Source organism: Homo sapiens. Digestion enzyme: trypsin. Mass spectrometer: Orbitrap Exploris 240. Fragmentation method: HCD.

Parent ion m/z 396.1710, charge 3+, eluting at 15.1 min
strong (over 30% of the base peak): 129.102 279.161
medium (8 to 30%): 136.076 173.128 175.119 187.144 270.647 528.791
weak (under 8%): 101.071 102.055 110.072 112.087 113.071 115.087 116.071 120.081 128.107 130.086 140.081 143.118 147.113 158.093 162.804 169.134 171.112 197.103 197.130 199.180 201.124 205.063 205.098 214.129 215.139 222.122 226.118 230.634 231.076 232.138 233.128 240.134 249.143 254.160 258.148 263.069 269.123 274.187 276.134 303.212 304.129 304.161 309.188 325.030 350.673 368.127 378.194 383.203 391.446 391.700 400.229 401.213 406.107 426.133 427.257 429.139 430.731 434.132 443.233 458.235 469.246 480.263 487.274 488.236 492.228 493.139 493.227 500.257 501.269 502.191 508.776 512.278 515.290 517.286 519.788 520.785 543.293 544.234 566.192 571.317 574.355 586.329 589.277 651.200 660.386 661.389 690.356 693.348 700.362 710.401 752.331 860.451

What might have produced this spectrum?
{"M(ox)GYM(ox)DPRER": "95%"}

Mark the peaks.
102.06 → imm E
112.09 → imm R-NH3
136.08 → imm Y
158.09 → y1-NH3+
175.12 → y1+
205.06 → b2+
222.12 → y3-NH3++
230.63 → y3++
270.65 → y4-NH3++
279.16 → y4++
304.13 → b3-CH4SO+
304.16 → y2+
368.13 → b3+
383.20 → int(PRE)
426.13 → int(YM(ox)D)
443.23 → y3-NH3+
566.19 → b5-CH4SO+

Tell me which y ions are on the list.
y1, y2, y3 and y4.

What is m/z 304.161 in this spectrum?
The ion observed at m/z 304.161 is y2+. It represents the last 2 residues (ER), charge 1+.

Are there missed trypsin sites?
Missed cleavages: 1; C-terminal to R7.